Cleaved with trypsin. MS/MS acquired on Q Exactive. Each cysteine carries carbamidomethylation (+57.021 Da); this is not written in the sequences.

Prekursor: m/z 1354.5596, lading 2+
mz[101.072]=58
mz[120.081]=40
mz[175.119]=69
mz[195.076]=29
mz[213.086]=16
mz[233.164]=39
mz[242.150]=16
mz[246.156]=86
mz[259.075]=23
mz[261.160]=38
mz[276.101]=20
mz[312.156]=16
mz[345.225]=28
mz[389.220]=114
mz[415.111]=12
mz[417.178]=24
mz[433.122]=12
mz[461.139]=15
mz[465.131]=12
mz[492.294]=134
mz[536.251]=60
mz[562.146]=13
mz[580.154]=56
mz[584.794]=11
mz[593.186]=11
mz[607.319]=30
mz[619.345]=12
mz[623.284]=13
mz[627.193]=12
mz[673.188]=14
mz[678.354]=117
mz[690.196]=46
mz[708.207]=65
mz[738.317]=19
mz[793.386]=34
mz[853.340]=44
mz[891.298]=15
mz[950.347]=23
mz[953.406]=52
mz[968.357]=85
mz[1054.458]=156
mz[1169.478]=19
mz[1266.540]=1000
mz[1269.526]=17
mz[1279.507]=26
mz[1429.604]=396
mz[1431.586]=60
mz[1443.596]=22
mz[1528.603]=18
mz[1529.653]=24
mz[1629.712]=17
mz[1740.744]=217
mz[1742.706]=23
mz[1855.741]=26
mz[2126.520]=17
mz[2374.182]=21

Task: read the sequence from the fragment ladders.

For the precursor at m/z 1354.5596 in charge state 2+, the neutral mass is 2707.105 Da.

y-ion ladder, read starting at the C-terminus, from H2O plus a proton (19.018):
y1 175.119: +156.101 = R
y2 246.156: +71.037 = A
y3 345.225: +99.069 = V
y4 492.294: +147.069 = F
y5 607.319: +115.025 = D
y6 678.354: +71.035 = A
y7 793.386: +115.032 = D
y8 953.406: +160.020 = C(+57.02)
y9 1054.458: +101.052 = T
y10 1169.478: +115.020 = D
y11 1266.540: +97.062 = P
y12 1429.604: +163.064 = Y
y? 1740.744: +311.140 = unidentified residues
End of the y ladder to MH+: 967.37 = unidentified residues

For the b series, read from the N-terminus and start from a proton (1.007):
b2 261.160: +260.153 = a mass that would fit F + L/I
b3 389.220: +128.060 = Q
b4 536.251: +147.031 = M(+15.99)
b5 623.284: +87.033 = S
b6 738.317: +115.033 = D
b7 853.340: +115.023 = D
b8 968.357: +115.017 = D
b? 1279.507: +311.150 = unidentified residues

Putting the steps together: (260.153 Da)QM[Oxidation]SDDD(311.150 Da)YPDTCDADFVAR. This is not a full sequence.

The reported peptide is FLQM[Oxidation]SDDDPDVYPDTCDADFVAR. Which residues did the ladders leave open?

FL accounts for the 260.153 gap (calc. 260.152).
PDV accounts for the 311.150 gap (calc. 311.148).
Whole peptide: calculated 2707.105 Da, measured 2707.105.

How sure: 99%
Peaks accounted for:
101.072 immonium Q
120.081 immonium F
175.119 y1
213.086 DP internal
233.164 a2
242.150 LQ internal
246.156 y2
261.160 b2
276.101 QM[Oxidation] internal
312.156 PDV internal
345.225 y3
389.220 b3
433.122 SDDD internal
465.131 M[Oxidation]SDD internal
492.294 y4
536.251 b4
607.319 y5
623.284 b5
678.354 y6
738.317 b6
793.386 y7
853.340 b7
950.347 b8-H2O
953.406 y8
968.357 b8
1054.458 y9
1169.478 y10
1266.540 y11
1279.507 b11
1429.604 y12
1740.744 y15